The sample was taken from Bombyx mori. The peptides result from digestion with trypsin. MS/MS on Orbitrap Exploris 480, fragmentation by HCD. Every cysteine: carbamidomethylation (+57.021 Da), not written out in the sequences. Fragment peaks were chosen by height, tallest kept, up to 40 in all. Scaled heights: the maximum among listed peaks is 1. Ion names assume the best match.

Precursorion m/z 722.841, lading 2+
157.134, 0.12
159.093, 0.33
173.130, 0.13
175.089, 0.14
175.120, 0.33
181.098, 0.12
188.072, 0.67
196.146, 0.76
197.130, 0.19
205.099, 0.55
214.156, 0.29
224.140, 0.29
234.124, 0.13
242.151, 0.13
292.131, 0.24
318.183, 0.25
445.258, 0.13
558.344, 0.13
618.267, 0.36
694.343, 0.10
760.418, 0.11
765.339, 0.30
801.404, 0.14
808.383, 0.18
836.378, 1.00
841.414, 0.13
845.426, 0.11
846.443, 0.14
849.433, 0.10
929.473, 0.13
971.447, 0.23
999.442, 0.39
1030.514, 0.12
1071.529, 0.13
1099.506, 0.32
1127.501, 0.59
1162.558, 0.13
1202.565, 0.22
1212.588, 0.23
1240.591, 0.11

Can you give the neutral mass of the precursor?
1443.667 Da, where the mass equals 2 times (m/z − 1.00728).

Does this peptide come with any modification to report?
None.

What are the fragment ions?
205.099 -> y1 | 318.183 -> y2 | 618.267 -> b5 | 765.339 -> b6 | 836.378 -> b7 | 999.442 -> b8 | 1127.501 -> b9 | 1240.591 -> b10 | 808.383 -> a7 | 971.447 -> a8 | 1099.506 -> a9 | 1212.588 -> a10 | 159.093 -> immonium W

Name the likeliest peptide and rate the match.
RNTMDFAYQLW
Confidence in the match: 99%

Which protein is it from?
Low molecular mass lipoprotein PBMHP-6 (P09334), residues 74 to 84 (other genes whose proteins hold it: 2).

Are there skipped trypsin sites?
1, namely after R1.